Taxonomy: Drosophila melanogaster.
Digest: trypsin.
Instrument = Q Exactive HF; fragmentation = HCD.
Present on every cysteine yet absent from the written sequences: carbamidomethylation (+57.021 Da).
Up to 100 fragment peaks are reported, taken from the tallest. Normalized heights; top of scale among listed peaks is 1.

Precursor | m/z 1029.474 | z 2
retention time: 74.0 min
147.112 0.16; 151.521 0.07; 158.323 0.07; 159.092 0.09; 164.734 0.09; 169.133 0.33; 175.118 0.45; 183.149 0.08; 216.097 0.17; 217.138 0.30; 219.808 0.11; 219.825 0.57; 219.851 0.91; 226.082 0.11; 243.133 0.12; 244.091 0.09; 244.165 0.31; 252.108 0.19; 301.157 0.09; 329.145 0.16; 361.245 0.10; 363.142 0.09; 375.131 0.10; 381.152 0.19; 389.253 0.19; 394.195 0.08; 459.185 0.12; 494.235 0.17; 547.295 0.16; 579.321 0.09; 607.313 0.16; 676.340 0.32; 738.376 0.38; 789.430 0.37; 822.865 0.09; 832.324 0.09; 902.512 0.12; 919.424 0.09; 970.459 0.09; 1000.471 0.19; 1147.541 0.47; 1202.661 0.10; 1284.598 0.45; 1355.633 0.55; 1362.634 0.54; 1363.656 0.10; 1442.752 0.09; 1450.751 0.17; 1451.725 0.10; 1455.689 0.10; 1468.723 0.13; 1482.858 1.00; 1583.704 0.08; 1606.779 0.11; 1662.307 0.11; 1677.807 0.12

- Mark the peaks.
  175.118 → y1
389.253 → y3
738.376 → y6
1000.471 → y8
1147.541 → y9
1284.598 → y10
1355.633 → y11
1468.723 → y12
216.097 → b2
459.185 → b4
375.131 → int NEM

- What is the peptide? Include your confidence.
  1) SQNEMLAHFFDYADTLR	99%
Looks chimeric with: HNEIITDFQEQVEILTK [z=2] - y1 147.112, b2 252.108, y3 361.245, b3 381.152, b4 494.235, b8 970.459